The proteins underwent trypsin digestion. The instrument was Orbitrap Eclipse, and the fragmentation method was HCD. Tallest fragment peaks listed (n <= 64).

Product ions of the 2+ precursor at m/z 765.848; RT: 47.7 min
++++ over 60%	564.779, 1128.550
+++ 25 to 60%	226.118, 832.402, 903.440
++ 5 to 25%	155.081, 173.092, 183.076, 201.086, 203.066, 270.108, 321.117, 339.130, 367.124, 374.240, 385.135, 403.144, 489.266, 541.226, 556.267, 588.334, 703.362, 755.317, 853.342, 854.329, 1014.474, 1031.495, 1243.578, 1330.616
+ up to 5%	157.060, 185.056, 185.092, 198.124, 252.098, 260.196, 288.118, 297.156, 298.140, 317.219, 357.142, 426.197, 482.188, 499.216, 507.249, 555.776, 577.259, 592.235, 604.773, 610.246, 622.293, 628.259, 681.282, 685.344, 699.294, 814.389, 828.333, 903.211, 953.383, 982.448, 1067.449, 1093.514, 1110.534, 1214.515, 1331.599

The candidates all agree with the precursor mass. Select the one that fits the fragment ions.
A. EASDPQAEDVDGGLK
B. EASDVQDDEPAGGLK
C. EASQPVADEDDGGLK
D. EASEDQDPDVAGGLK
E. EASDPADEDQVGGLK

It is A, EASDPQAEDVDGGLK.

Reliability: 0.99
What each peak is: 173.092 a2 | 183.076 b2-H2O | 185.056 internal SD-H2O | 198.124 internal PQ-CO | 201.086 b2 | 203.066 internal SD | 226.118 internal PQ | 260.196 y2 | 270.108 b3-H2O | 288.118 b3 | 297.156 internal PQA | 317.219 y3 | 374.240 y4 | 385.135 b4-H2O | 403.144 b4 | 426.197 internal PQAE | 482.188 b5-H2O | 489.266 y5 | 507.249 y10-H2O++ | 541.226 internal PQAED | 555.776 y11-H2O++ | 556.267 y11-NH3++ | 564.779 y11++ | 588.334 y6 | 610.246 b6-H2O | 622.293 y12++ | 628.259 b6 | 681.282 b7-H2O | 685.344 y7-H2O | 699.294 b7 | 703.362 y7 | 814.389 y8-H2O | 828.333 b8 | 832.402 y8 | 903.440 y9 | 1014.474 y10-NH3 | 1031.495 y10 | 1110.534 y11-H2O | 1128.550 y11 | 1243.578 y12 | 1330.616 y13